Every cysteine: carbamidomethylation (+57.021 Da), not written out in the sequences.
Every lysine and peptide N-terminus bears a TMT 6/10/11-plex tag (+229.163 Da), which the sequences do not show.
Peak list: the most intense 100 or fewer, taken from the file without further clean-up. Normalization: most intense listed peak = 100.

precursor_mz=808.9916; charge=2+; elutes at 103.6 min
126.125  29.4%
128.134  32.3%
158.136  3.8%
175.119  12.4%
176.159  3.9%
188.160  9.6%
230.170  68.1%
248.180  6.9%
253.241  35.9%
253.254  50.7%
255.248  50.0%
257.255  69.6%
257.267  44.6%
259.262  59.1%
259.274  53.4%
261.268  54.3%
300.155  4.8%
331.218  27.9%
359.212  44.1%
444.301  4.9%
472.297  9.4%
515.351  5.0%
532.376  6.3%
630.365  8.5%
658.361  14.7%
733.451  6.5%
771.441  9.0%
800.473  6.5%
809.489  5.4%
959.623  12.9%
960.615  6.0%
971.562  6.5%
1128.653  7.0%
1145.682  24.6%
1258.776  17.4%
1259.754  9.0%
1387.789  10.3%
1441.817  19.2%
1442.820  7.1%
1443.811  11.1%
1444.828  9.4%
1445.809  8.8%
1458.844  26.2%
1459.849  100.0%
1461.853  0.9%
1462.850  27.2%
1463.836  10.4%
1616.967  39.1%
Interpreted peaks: reporter at 126.13 | reporter at 128.13 | y(1) at 175.12 | intact tag at 230.17 | internal IGE at 300.16 | a(1) at 331.22 | b(1) at 359.21 | a(2) at 444.30 | b(2) at 472.30 | y(2)-17 at 515.35 | y(2) at 532.38 | a(4) at 630.37 | b(4) at 658.36 | y(4) at 733.45 | b(5) at 771.44 | prec-17^2 at 800.47 | y(6) at 959.62 | b(7) at 971.56 | y(8)-17 at 1128.65 | y(8) at 1145.68 | y(9) at 1258.78 | prec at 1616.97
Match: EIGELLSNKR [99%]
Elemental formula: C65[13C]8H127N17[15N]2O21 | Monoisotopic mass: 1615.9663 Da | Error: +1.5 ppm | Bonds covered: 8 of 9 | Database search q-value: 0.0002 | Protein match: Uncharacterized protein (MGAL_10B050894, A0A8B6H2S7) | Position in protein: 77-86 | Organism: Mytilus galloprovincialis | Precursor neutral mass: 1615.969 Da

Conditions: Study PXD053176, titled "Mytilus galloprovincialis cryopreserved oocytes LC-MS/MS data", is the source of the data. The sample was taken from Mytilus galloprovincialis. Conditions of this sample: material: oocytes; multiplexed conditions: seawater control, DMSO 1.5 M, ethylene glycol 1.5 M, each cryoprotectant with flash freezing or monitored slow freezing; fraction: 6. Protease used: trypsin. Acquired on LTQ Orbitrap Elite.